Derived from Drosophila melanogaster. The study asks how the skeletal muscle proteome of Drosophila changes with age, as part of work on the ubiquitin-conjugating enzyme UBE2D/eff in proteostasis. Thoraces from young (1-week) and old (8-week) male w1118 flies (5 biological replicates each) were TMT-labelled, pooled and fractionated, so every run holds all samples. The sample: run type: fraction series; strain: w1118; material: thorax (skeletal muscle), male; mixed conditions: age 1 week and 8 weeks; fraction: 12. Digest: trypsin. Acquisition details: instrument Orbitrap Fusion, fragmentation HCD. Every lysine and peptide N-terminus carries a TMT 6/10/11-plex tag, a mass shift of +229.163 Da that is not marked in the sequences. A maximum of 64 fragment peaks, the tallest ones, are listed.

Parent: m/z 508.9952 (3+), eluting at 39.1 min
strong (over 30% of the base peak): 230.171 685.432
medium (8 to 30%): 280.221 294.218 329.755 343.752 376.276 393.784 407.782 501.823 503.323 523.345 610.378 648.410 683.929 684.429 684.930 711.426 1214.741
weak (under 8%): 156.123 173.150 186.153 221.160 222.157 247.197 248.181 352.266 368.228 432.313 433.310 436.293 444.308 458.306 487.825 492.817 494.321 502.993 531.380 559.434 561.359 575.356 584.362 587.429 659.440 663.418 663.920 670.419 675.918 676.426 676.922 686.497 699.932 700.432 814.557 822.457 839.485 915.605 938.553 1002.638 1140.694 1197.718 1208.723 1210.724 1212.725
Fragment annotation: 376.276 y1+, 523.345 y2+, 610.378 y3+, 711.426 y4+, 839.485 y5+, 938.553 y6+, 587.429 b1+, 294.218 b1++, 686.497 b2+, 343.752 b2++, 814.557 b3+, 407.782 b3++, 915.605 b4+, 458.306 b4++, 1002.638 b5+, 501.823 b5++, 575.356 b6++, 822.457 y5-NH3+, 492.817 b5-H2O++, 559.434 a1+, 502.993 prec-H2O+++, 503.323 prec-NH3+++, 230.171 intact tag
Candidates, best first:
  KVQTSFK (confident, 99%)
PTMs: only the fixed ones; Molecular formula: C62[13C]12H124N13[15N]3O17; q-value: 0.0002; Protein match: GM03767p (mRpL12, Q9VSR5); Observed mass: 1523.964 Da; Order taken from the database: none